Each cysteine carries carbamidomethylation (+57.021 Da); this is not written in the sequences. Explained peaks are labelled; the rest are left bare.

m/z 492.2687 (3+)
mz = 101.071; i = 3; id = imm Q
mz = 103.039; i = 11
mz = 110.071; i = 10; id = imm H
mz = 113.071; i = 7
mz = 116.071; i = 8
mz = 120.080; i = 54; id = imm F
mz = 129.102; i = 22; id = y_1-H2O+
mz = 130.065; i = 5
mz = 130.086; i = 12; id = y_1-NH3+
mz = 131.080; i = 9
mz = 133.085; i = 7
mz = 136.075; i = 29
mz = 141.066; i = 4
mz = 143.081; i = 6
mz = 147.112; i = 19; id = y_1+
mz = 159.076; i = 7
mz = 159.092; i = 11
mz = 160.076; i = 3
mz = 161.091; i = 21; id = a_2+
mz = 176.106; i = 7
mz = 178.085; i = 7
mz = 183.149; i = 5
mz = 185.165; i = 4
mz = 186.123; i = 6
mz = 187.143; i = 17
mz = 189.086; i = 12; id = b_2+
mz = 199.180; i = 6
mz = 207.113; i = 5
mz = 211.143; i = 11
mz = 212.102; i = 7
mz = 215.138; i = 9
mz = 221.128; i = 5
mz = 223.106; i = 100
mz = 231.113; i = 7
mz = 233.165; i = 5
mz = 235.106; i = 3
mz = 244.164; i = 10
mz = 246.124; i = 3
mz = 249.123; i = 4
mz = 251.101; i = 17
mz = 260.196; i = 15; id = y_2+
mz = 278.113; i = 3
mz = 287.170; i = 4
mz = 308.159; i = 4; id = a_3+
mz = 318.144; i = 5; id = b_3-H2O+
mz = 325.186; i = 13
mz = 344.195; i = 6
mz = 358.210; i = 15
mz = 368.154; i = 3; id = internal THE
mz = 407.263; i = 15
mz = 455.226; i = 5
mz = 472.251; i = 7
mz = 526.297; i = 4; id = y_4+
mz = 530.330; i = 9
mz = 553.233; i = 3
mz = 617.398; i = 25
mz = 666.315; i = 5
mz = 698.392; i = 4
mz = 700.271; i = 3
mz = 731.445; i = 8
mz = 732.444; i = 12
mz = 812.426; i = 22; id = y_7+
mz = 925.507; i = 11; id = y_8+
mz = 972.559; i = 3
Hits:
  TSFTLLGQTHELK [0.99]
Formula: C66H107N17O21
Calculated mass: 1473.7827 Da
Intensity explained: 31%
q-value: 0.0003
Neutral mass: 1473.784 Da

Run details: The enzyme used for digestion was trypsin. Instrument used: Q Exactive. Processing: isotope clusters collapsed and converted to charge 1; other peaks left as measured.